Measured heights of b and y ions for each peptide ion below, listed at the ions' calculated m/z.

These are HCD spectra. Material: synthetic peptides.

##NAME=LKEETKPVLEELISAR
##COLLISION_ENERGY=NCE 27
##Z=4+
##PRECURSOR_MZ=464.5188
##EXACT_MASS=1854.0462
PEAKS
<167.098, 2> [y3^2+]
<175.119, 10> [y1]
<223.640, 10> [y4^2+]
<242.186, 9> [b2]
<246.156, 7> [y2]
<280.182, 3> [y5^2+]
<333.188, 100> [y3]
<371.229, 2> [b3]
<389.892, 1> [b10^3+]
<432.906, 1> [b11^3+]
<446.272, 76> [y4]
<463.271, 4> [b8^2+]
<500.271, 4> [b4]
<519.813, 10> [b9^2+]
<559.356, 16> [y5]
<581.328, 2> [y15^3+]
<584.335, 18> [b10^2+]
<601.319, 5> [b5]
<648.856, 58> [b11^2+]
<688.399, 6> [y6]
<705.398, 22> [b12^2+]
<729.414, 3> [b6]
<925.535, 3> [b8]
<1038.619, 1> [b9]
<1167.662, 1> [b10]
<1296.705, 2> [b11]

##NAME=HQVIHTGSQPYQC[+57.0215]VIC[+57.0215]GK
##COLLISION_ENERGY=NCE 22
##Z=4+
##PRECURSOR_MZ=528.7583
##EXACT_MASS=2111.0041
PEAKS
<204.134, 2> [y2]
<330.170, 3> [b9^3+]
<362.521, 10> [b10^3+]
<364.165, 7> [y3]
<368.678, 5> [y6^2+]
<416.876, 9> [b11^3+]
<432.707, 4> [y7^2+]
<459.562, 8> [b12^3+]
<477.249, 20> [y4]
<494.752, 100> [b9^2+]
<512.905, 9> [b13^3+]
<543.278, 9> [b10^2+]
<562.765, 4> [y9^2+]
<576.317, 13> [y5]
<616.303, 2> [y16^3+]
<624.810, 27> [b11^2+]
<688.839, 14> [b12^2+]
<736.348, 38> [y6]
<768.854, 7> [b13^2+]
<818.388, 3> [b14^2+]
<864.407, 25> [y7]
<988.496, 2> [b9]

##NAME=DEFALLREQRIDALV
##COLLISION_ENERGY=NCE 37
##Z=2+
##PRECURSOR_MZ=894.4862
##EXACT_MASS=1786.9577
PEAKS
<118.086, 2> [y1]
<231.170, 10> [y2]
<245.077, 59> [b2]
<392.145, 48> [b3]
<463.182, 34> [b4]
<550.315, 1> [y9^2+]
<576.266, 9> [b5]
<606.857, 3> [y10^2+]
<629.831, 19> [b10^2+]
<663.399, 3> [y11^2+]
<686.373, 21> [b11^2+]
<689.350, 2> [b6]
<698.917, 4> [y12^2+]
<743.886, 100> [b12^2+]
<772.451, 22> [y13^2+]
<779.405, 10> [b13^2+]
<814.478, 16> [y7]
<835.947, 7> [b14^2+]
<836.973, 39> [y14^2+]
<845.452, 43> [b7]
<943.521, 9> [y8]
<974.494, 9> [b8]
<1102.553, 3> [b9]

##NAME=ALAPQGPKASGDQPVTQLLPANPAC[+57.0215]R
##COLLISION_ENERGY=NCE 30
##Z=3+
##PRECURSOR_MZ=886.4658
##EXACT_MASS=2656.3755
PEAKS
<175.119, 2> [y1]
<185.128, 5> [b2]
<256.166, 3> [b3]
<393.190, 7> [y7^2+]
<449.732, 3> [y8^2+]
<481.277, 1> [b5]
<503.239, 7> [y4]
<611.315, 4> [b13^2+]
<617.282, 4> [y5]
<659.841, 5> [b14^2+]
<688.320, 4> [y6]
<709.375, 5> [b15^2+]
<759.899, 4> [b16^2+]
<785.372, 100> [y7]
<823.928, 4> [b17^2+]
<880.471, 9> [b18^2+]
<898.456, 25> [y8]
<1011.540, 10> [y9]
<1093.564, 4> [b12]
<1139.599, 5> [y10]
<1221.622, 13> [b13]
<1240.647, 9> [y11]
<1417.743, 3> [b15]

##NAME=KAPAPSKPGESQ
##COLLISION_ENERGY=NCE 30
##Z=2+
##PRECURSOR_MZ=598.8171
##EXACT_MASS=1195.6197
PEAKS
<147.076, 6> [y1]
<200.139, 20> [b2]
<234.108, 5> [y2]
<297.192, 2> [b3]
<368.229, 10> [b4]
<415.206, 61> [y8^2+]
<450.725, 4> [y9^2+]
<482.267, 2> [b10^2+]
<499.251, 100> [y10^2+]
<517.225, 24> [y5]
<525.783, 3> [b11^2+]
<534.770, 19> [y11^2+]
<552.314, 3> [b6]
<645.320, 4> [y6]
<680.409, 5> [b7]
<732.352, 4> [y7]
<829.405, 86> [y8]
<900.442, 12> [y9]
<963.526, 3> [b10]
<997.495, 58> [y10]
<1050.558, 2> [b11]
<1068.532, 18> [y11]